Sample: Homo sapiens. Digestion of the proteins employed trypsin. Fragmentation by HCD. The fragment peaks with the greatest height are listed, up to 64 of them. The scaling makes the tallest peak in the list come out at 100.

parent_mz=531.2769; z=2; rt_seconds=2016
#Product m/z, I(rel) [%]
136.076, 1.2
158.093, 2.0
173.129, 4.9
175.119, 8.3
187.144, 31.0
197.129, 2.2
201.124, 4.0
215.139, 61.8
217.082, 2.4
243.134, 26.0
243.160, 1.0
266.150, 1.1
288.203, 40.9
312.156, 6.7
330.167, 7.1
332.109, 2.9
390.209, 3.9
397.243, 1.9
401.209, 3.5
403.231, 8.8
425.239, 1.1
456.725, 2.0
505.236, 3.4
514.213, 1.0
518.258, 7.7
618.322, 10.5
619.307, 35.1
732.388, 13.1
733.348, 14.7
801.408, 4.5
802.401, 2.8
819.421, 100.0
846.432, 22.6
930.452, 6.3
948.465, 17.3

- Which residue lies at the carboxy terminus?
  Arginine (R).

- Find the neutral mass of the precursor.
  Multiplying (m/z − 1.00728) by 2 gives a neutral mass of 1060.539 Da.

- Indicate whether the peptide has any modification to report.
  Yep: deamidation on Q2.

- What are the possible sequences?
  LQ[+0.9840]SLTDDLR
ID confidence: 99%
Not ruled out: none

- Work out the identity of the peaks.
  y1-17 (158.093), internal SL-28 (173.129), y1 (175.119), internal SL (201.124), a2 (215.139), internal Q[+0.9840]S (217.082), b2 (243.134), y2 (288.203), b3-18 (312.156), b3 (330.167), internal TDD (332.109), y7-18(2+) (401.209), y3 (403.231), b4-18 (425.239), y4 (518.258), y5 (619.307), y6 (732.388), y7-18 (801.408), y7-17 (802.401), y7 (819.421), y8-18 (930.452), y8 (948.465)